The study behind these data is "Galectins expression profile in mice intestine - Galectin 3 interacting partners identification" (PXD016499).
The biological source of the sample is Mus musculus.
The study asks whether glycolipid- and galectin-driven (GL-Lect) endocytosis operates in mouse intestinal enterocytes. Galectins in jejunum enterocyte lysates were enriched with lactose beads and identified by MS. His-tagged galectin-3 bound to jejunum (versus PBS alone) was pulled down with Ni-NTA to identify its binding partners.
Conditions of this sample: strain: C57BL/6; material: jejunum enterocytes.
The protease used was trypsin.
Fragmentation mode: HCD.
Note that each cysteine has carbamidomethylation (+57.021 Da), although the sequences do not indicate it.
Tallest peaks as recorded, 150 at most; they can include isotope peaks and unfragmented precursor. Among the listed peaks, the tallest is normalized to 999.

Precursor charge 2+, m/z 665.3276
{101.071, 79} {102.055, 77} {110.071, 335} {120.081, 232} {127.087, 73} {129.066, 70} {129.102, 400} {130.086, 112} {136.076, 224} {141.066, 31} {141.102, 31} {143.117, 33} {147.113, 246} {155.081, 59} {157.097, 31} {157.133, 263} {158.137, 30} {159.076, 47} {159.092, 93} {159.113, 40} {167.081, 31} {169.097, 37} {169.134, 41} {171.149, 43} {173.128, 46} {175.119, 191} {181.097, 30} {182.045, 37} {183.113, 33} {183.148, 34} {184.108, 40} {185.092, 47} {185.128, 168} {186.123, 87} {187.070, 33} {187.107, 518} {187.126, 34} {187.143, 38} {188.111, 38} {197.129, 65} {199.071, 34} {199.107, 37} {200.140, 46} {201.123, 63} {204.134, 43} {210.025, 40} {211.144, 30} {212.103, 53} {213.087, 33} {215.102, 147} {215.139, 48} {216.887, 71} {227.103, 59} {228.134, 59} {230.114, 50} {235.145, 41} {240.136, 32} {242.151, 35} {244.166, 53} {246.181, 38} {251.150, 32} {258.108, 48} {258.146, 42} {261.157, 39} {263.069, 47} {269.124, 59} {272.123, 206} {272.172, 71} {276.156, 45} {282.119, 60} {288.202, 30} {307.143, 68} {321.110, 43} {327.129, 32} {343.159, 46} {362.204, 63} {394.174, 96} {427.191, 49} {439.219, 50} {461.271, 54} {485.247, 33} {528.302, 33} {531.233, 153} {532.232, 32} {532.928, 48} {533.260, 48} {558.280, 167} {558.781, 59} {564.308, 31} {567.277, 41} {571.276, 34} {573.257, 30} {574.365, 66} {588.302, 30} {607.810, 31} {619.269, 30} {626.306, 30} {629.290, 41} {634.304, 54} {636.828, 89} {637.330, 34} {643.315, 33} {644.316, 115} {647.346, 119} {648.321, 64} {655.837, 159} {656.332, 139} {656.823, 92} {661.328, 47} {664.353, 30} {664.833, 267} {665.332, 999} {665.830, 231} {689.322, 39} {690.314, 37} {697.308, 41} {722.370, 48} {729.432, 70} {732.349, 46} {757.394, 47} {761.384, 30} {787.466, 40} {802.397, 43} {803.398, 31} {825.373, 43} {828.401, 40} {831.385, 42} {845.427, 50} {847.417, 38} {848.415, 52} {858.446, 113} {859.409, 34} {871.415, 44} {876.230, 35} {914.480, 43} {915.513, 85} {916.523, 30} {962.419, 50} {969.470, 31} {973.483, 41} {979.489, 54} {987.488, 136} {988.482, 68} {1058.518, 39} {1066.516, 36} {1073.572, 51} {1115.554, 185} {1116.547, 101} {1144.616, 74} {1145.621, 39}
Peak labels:
147.113 y1
307.143 y2
394.174 y3
531.233 y4
644.316 y5
757.394 y6
858.446 y7
987.488 y8
1058.518 y9
1115.554 y10
558.280 y10++
607.810 y11++
215.102 b2
272.123 b3
343.159 b4
573.257 b6
129.102 y1-H2O
130.086 y1-NH3
626.306 y5-H2O
969.470 y8-H2O
485.247 y8-H2O++
187.107 a2
228.134 VGA internal
258.108 GAE internal
102.055 immonium E
110.071 immonium H
188.111 a2 isotope
532.232 y4 isotope
558.781 y10++ isotope
1116.547 y10 isotope
Assignment: DVGAETLLHSCK
Probability correct: 0.99
Molecular formula: C55H92N16O20S | Calculated mass: 1328.6395 Da | Mass error: +0.9 ppm | Protein match: Cytosolic non-specific dipeptidase (Cndp2, Q9D1A2) | Neutral mass: 1328.641 Da
Likely also present: AIAGTGANVIVTGGK, charge 2, m/z 664.88; its peaks: b2 185.128, y2 204.134, y3 261.157, y4 362.204, y5 461.271, b8 656.332, y8 787.466